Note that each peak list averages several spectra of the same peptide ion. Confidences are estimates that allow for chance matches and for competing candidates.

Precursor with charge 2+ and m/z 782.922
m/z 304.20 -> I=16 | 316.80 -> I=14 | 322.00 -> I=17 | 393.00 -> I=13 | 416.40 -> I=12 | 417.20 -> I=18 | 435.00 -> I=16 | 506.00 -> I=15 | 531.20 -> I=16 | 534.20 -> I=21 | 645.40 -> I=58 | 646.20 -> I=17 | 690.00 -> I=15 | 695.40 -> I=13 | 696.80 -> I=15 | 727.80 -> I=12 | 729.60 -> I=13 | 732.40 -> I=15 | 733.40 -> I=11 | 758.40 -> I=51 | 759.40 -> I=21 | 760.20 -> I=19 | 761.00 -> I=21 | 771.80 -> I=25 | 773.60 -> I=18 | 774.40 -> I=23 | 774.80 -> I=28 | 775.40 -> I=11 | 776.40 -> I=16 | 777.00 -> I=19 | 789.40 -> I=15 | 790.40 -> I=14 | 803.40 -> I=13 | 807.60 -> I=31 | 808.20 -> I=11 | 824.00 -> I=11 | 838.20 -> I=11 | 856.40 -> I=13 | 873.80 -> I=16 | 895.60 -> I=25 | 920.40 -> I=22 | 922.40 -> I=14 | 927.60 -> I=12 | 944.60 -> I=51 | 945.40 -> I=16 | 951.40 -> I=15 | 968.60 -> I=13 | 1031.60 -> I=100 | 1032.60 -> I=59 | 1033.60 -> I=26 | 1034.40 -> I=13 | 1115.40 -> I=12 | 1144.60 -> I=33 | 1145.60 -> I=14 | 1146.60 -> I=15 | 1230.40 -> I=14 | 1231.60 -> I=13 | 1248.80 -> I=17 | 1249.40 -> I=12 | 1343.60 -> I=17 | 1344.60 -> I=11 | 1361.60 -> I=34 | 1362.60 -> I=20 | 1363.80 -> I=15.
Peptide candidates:
1) VSAYISWINDVIGK (99%)
Modifications: none; Formula: C73H113N17O21; Monoisotopic mass: 1563.8297 Da; Explained intensity: 46%; Cleavages seen: 10 of 13; Order not shown by the fragments: V1-S2, A3-Y4, G13-K14
Peak annotations:
- 1031.60: y9
- 1032.60: y9 iso1
- 645.40: y6
- 758.40: y7
- 944.60: y8
- 1361.60: b12
- 1144.60: y10
- 807.60: b7
- 920.40: b8
- 534.20: b5
- 759.40: y7 iso1
- 1362.60: b12 iso1
- 1248.80: b11
- 531.20: y5
- 945.40: y8 iso1
- 690.00: y12(2+)
- 789.40: b7-H2O
- 1145.60: y10 iso1
- 416.40: y4

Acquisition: Sample source (organism): Danio rerio. Ions fragmented via CID. MS2 resolution: low (0.5 m/z tolerance).